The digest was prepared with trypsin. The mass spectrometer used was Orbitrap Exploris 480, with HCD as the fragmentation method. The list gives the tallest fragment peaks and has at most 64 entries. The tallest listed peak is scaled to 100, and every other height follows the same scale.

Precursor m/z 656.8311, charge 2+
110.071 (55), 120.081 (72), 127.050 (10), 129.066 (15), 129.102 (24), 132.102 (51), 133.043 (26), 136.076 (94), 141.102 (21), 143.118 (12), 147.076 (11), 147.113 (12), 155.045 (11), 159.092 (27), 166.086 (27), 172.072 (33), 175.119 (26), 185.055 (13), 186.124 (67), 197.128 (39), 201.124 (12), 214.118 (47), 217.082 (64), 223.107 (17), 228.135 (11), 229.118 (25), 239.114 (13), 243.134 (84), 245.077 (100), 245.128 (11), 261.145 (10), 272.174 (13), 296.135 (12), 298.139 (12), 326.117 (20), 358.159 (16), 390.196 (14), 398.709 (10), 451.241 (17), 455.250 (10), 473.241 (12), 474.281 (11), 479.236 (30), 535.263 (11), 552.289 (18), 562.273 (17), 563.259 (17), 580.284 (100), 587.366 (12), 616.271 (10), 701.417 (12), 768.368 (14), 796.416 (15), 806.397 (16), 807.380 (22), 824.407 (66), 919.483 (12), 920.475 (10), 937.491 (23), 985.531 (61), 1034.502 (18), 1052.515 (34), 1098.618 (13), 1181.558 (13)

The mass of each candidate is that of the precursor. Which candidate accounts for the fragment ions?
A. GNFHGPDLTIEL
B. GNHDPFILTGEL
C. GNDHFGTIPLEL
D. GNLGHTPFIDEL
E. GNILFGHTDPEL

D

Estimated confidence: 99%
Peak annotations: 110.071 -> Imm-H, 120.081 -> Imm-F, 132.102 -> y1, 155.045 -> b2-NH3, 172.072 -> b2, 201.124 -> internal-ID-CO, 217.082 -> internal-DE-CO, 228.135 -> internal-NL, 229.118 -> internal-ID, 239.114 -> internal-HT, 243.134 -> y2-H2O, 245.077 -> internal-DE, 245.128 -> internal-PF, 261.145 -> y2, 296.135 -> internal-GHT, 358.159 -> y3-H2O, 451.241 -> a5, 473.241 -> internal-PFID, 479.236 -> b5, 552.289 -> a6, 562.273 -> b6-H2O, 563.259 -> b6-NH3, 580.284 -> b6, 806.397 -> b8-H2O, 807.380 -> b8-NH3, 824.407 -> b8, 919.483 -> b9-H2O, 937.491 -> b9, 1034.502 -> b10-H2O, 1052.515 -> b10, 1181.558 -> b11